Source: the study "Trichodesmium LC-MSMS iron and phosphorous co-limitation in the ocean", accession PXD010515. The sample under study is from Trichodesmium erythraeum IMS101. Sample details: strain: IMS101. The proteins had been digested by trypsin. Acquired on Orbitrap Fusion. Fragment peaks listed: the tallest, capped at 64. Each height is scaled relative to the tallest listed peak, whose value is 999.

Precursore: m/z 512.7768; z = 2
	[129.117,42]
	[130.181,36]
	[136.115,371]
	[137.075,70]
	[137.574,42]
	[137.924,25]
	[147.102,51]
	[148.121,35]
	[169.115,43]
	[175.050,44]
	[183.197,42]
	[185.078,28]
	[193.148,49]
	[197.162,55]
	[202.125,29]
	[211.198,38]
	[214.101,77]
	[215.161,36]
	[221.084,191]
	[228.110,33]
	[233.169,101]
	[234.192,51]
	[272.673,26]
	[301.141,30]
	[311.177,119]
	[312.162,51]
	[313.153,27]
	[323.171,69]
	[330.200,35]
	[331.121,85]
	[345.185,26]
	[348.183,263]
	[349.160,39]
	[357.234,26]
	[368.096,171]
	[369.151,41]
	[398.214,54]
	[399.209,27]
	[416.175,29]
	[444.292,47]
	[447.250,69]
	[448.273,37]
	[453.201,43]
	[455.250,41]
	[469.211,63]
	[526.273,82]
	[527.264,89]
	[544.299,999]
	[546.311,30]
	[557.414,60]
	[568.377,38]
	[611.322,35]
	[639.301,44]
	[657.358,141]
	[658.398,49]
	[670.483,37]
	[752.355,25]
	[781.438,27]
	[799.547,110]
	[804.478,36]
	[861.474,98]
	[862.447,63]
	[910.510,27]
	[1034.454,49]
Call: YGFIPVNSK - 99%
Modifications: none | Molecular formula: C49H73N11O13 | Calculated mass: 1023.5389 Da | Intensity explained: 35% | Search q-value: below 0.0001 | Taxon: Trichodesmium erythraeum | Measured neutral mass: 1023.539 Da | Order not shown by the fragments: F3-I4, N7-K9
Interpreted peaks: b2 221.084, int(VNS) 301.141, y3 348.183, y4 447.250, y5-17 527.264, y5 544.299, y8 861.474